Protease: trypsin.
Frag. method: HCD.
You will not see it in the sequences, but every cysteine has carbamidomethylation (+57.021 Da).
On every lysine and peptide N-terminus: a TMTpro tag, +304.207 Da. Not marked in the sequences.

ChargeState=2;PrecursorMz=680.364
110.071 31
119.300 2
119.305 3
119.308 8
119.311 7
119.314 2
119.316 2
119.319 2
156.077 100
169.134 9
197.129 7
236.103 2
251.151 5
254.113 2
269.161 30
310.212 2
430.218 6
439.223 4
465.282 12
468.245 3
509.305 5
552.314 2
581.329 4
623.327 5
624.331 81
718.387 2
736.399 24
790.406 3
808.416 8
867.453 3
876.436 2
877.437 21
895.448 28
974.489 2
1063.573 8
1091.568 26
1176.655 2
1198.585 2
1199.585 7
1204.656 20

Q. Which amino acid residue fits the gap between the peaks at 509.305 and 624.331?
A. Between the peaks lies a gap of 115.026, matching aspartate (D), for which the residue mass is 115.027.

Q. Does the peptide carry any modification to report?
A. No modifications to list.

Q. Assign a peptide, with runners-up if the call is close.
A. GFDPSSPVLH - 99%

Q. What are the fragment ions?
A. imm H 110.071; y1 156.077; PV-CO internal 169.134; PV internal 197.129; y2-H2O 251.151; y2 269.161; PVL internal 310.212; y4 465.282; PSSPV internal 468.245; b2 509.305; y5 552.314; PSSPVL internal 581.329; b3 624.331; y7-H2O 718.387; y7 736.399; b5-H2O 790.406; b5 808.416; a6 867.453; b6-H2O 877.437; b6 895.448; b7-H2O 974.489; a8 1063.573; b8 1091.568; a9 1176.655; b9 1204.656

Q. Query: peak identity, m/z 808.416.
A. That's b5 at m/z 808.416, in other words the first 5 residues (GFDPS), charge 1+.

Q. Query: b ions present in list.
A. b2, b3, b5, b6, b8 and b9.

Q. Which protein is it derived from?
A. Syntaxin-binding protein 1 (Stxbp1, O08599), residues 236 to 245.

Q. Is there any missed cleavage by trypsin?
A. None were missed.